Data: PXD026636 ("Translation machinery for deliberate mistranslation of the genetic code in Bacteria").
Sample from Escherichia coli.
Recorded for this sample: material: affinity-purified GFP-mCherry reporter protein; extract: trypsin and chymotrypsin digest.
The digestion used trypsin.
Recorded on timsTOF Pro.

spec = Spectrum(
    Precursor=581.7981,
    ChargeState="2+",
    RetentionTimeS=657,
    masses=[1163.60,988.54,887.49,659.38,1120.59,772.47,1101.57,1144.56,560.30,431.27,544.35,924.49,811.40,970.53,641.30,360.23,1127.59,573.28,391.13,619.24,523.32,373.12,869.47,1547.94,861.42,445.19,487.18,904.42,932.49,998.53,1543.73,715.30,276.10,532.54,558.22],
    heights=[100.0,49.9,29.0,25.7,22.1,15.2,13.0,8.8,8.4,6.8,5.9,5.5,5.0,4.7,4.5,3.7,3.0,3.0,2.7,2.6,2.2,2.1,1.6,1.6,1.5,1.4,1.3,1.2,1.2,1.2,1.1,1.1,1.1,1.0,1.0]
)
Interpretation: (+43.01)-MTDLDLAGKR, probability 80%
What each peak is: 360.23 -> y3+, 431.27 -> y4+, 544.35 -> y5+, 659.38 -> y6+, 772.47 -> y7+, 887.49 -> y8+, 988.54 -> y9+, 276.10 -> b2+, 391.13 -> b3+, 619.24 -> b5+, 970.53 -> y9-H2O+, 373.12 -> b3-H2O+, 573.28 -> precursor-NH3++, 445.19 -> internal-TDLD